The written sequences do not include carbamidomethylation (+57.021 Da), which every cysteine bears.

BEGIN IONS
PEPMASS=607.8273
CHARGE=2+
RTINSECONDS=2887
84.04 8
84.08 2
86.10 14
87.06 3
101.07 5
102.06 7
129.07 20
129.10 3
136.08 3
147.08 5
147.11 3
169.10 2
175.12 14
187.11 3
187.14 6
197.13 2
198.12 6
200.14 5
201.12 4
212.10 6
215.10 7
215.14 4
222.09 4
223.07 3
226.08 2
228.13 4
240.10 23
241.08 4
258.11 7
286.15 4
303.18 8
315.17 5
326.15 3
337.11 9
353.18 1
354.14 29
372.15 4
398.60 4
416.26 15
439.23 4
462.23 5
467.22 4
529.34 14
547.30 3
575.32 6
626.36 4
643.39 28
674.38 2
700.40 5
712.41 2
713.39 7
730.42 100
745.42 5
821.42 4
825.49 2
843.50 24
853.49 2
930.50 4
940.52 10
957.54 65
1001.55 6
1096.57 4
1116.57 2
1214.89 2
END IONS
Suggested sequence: EQNLSNLLQR, probability 99%
Modified residues: none
Monoisotopic mass: 1213.6415 Da
Precursor error: -1.2 ppm
Bonds covered: 8 of 9
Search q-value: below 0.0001
Matched peaks:
| m/z | ion |
|---|---|
| 84.04 | imm(E-H2O) |
| 86.10 | imm(L/I) |
| 87.06 | imm(N) |
| 101.07 | imm(Q) |
| 102.06 | a1 |
| 175.12 | y1 |
| 200.14 | internal NL-CO |
| 201.12 | internal LS |
| 228.13 | internal NL |
| 240.10 | b2-H2O |
| 241.08 | b2-NH3 |
| 258.11 | b2 |
| 286.15 | y2-NH3 |
| 303.18 | y2 |
| 315.17 | internal NLS |
| 354.14 | b3-H2O |
| 372.15 | b3 |
| 416.26 | y3 |
| 467.22 | b4-H2O |
| 529.34 | y4 |
| 626.36 | y5-NH3 |
| 643.39 | y5 |
| 712.41 | y6-H2O |
| 713.39 | y6-NH3 |
| 730.42 | y6 |
| 825.49 | y7-H2O |
| 843.50 | y7 |
| 940.52 | y8-NH3 |
| 957.54 | y8 |

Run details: Sample origin: Schistosoma mansoni. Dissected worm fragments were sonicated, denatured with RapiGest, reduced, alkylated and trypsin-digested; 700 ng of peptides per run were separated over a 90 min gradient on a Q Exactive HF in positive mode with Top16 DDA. The sample: material: esophageal fragment of adult worm; time: adult, 45 days after mouse infection. Digested with trypsin. Acquired on Q Exactive HF.